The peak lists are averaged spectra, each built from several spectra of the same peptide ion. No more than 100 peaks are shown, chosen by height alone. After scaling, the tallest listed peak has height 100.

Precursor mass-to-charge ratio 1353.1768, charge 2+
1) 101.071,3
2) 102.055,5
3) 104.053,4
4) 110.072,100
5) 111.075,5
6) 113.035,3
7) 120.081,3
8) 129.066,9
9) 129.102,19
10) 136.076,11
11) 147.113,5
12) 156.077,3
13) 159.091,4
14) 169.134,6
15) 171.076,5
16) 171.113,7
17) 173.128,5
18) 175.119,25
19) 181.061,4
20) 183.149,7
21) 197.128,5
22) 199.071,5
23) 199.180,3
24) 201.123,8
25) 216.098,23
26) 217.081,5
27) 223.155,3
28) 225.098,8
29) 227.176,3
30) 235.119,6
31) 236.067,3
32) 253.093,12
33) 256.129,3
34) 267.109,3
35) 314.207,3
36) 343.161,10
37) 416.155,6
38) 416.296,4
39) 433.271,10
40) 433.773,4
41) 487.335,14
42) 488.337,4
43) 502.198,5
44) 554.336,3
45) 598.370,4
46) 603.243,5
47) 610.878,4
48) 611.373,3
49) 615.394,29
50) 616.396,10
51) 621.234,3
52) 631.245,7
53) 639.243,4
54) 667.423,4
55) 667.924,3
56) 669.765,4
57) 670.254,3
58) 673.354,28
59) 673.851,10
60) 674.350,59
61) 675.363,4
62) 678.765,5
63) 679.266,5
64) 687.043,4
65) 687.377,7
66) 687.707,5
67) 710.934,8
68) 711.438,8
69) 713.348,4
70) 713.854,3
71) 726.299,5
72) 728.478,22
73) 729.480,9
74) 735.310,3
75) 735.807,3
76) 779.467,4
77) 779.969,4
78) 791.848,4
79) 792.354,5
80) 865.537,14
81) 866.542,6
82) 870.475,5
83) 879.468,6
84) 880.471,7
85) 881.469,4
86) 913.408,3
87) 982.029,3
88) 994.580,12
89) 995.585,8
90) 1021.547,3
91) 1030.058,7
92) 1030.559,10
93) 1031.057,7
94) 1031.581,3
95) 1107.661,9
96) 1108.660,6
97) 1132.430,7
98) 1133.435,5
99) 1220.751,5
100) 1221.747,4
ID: TNYDHPSAM(+15.99)DHSLLLEHLQALKR
Match confidence: high
Modifications: oxidation on M9
Chemical formula: C117H185N35O37S
Matched intensity: 55%
Bonds covered: 14 of 22
Protein's organism: Escherichia coli
Order taken from the database: T1-N2, Y3-H5, P6-D10, L21-K22
Peak identities:
mz,ion
175.12,y1
416.30,y3
487.34,y4
615.39,y5
728.48,y6
865.54,y7
994.58,y8
1107.66,y9
1220.75,y10
667.42,y11++
710.93,y12++
779.47,y13++
216.10,b2
631.25,b5
598.37,y5-NH3
199.07,b2-NH3
603.24,a5
173.13,internal SL-CO
199.18,internal LL-CO
201.12,internal SL
225.10,internal HS
227.18,internal LL
235.12,internal HP
253.09,internal DH
256.13,internal PSA
267.11,internal EH
314.21,internal SLL
416.16,internal YDH
101.07,imm Q
102.06,imm E
104.05,imm M
110.07,imm H
136.08,imm Y
111.08,imm H isotope
488.34,y4 isotope
616.40,y5 isotope
667.92,y11++ isotope
711.44,y12++ isotope
729.48,y6 isotope
779.97,y13++ isotope
866.54,y7 isotope
995.59,y8 isotope
1108.66,y9 isotope
1221.75,y10 isotope

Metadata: Organism of origin: Escherichia coli. The fragmentation method was HCD.